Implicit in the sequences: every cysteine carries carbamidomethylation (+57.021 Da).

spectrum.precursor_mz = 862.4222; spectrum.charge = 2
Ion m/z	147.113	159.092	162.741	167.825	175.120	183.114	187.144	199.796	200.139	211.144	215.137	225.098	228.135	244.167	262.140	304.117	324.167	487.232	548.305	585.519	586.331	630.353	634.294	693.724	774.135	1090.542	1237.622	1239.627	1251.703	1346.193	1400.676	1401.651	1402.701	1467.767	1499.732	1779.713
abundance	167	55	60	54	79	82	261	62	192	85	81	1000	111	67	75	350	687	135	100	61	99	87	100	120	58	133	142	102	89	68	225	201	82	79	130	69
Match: SHVYFWNLEGGSLSK - 90%
Chemical formula: C80H114N20O23; Precursor mass error: -3.9 ppm; Share of listed intensity explained: 57%; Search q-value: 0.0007; Protein: EMAP like 2 (EML2, A0A3Q1LJU5); Measured neutral mass: 1722.830 Da
Peaks accounted for: 225.098 is b2; 324.167 is b3; 1400.676 is y12; 200.139 is int(NL-CO); 147.113 is y1; 1237.622 is y11; 487.232 is b4; 1090.542 is y10; 1499.732 is y13; 228.135 is int(NL); 548.305 is y6; 634.294 is b5; 159.092 is Imm-W

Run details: Organism(s): Bos taurus. The sample: material: anterior pituitary; time: 21 weeks of age. For digestion, trypsin was used. The fragmentation method was HCD, and the measurements were made on Q Exactive HF.